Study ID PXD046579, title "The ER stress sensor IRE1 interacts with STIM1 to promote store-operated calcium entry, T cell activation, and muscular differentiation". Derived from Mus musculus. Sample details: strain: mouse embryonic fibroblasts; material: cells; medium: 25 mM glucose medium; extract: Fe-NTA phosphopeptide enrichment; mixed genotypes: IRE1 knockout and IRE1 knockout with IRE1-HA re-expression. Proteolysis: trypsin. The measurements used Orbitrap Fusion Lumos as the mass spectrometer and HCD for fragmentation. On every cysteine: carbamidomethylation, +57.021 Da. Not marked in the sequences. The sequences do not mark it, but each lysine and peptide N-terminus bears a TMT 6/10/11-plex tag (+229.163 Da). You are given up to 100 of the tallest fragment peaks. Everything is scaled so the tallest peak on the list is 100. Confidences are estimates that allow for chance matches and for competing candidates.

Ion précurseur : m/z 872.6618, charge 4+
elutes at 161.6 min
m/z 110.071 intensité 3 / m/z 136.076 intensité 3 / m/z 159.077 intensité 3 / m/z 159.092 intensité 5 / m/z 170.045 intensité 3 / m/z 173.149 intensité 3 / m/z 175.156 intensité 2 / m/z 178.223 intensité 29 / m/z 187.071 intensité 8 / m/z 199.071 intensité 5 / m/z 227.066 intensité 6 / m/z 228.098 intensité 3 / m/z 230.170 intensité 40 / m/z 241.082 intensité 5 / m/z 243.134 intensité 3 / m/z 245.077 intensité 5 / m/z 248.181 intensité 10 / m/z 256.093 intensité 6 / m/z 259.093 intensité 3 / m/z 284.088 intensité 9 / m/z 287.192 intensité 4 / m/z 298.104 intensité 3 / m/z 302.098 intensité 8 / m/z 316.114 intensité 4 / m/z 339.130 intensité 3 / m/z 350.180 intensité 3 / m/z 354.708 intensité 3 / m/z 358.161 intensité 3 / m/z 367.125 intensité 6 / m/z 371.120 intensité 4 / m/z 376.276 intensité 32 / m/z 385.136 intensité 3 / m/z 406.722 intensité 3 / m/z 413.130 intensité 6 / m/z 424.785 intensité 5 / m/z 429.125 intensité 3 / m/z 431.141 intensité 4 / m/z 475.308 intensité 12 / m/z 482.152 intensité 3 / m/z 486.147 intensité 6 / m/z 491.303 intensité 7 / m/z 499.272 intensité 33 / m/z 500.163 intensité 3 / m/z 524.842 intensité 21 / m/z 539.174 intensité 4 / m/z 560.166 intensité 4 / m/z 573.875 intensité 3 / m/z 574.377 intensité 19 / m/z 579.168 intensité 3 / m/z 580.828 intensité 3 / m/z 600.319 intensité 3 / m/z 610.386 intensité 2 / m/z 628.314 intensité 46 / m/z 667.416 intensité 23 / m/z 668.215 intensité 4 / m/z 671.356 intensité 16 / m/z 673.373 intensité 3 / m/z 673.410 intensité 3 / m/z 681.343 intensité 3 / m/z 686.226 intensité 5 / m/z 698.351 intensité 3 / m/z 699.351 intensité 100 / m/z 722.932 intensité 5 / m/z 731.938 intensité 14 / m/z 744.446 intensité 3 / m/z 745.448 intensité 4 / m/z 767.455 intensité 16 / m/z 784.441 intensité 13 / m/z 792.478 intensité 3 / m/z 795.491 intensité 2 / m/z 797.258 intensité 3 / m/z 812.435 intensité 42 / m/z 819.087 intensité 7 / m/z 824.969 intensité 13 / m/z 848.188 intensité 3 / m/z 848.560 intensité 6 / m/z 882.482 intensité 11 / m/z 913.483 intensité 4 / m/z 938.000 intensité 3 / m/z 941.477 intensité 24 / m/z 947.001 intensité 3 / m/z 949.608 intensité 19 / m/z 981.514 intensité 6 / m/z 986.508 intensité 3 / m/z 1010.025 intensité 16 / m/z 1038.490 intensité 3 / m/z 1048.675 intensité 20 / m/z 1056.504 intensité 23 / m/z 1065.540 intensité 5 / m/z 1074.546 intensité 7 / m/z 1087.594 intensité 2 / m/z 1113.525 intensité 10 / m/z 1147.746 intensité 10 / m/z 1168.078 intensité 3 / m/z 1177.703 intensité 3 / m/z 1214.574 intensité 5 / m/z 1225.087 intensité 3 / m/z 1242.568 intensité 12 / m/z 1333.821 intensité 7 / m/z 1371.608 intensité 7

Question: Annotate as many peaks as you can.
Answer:
- y1, 376.276
- y2, 491.303
- y3, 848.560
- y3^2+, 424.785
- y4, 949.608
- y4^2+, 475.308
- y5, 1048.675
- y5^2+, 524.842
- y6, 1147.746
- y6^2+, 574.377
- y7, 1333.821
- y7^2+, 667.416
- y8^2+, 731.938
- y9^2+, 767.455
- y10^2+, 824.969
- y11^2+, 882.482
- y12^2+, 947.001
- b1, 287.192
- b3, 499.272
- b4, 628.314
- b5, 699.351
- b6, 812.435
- b7, 941.477
- b8, 1056.504
- b9, 1113.525
- b10, 1242.568
- b11, 1371.608
- y8-H2O^2+, 722.932
- y12-H2O^2+, 938.000
- y13-H3PO4^2+, 981.514
- y14-H3PO4^2+, 1010.025
- y15-H3PO4^2+, 1074.546
- y18-H3PO4^2+, 1225.087
- b5-H2O, 681.343
- b8-H2O, 1038.490
- a4, 600.319
- a5, 671.356
- a6, 784.441
- a7, 913.483
- a10, 1214.574
- int GE-CO, 159.077
- int GE, 187.071
- int DE-H2O, 227.066
- int EE-H2O, 241.082
- int IE, 243.134
- int DE, 245.077
- int EE, 259.093
- int EDG-H2O, 284.088
- int DEA-H2O, 298.104
- int EDG, 302.098
- int DEA, 316.114
- int IED, 358.161
- int EDGE, 431.141
- int VTKD, 673.410
- imm W, 159.092
- cleaved tag, 230.170

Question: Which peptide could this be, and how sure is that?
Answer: GPDEAIEDGEEGS(+79.97)EDDAEWVVTKDK
Match probability: 99%
Close rivals: none

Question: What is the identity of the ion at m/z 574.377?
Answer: At m/z 574.377: y6^2+, corresponding to the last 6 residues (VVTKDK), charge 2+.

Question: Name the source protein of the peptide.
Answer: EH domain-containing protein 2 (Ehd2, Q8BH64), residues 426 to 450.

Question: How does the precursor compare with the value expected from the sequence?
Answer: The mass error is +0.3 ppm, as the calculated m/z is 872.6616.

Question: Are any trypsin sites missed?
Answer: n = 1; after K23.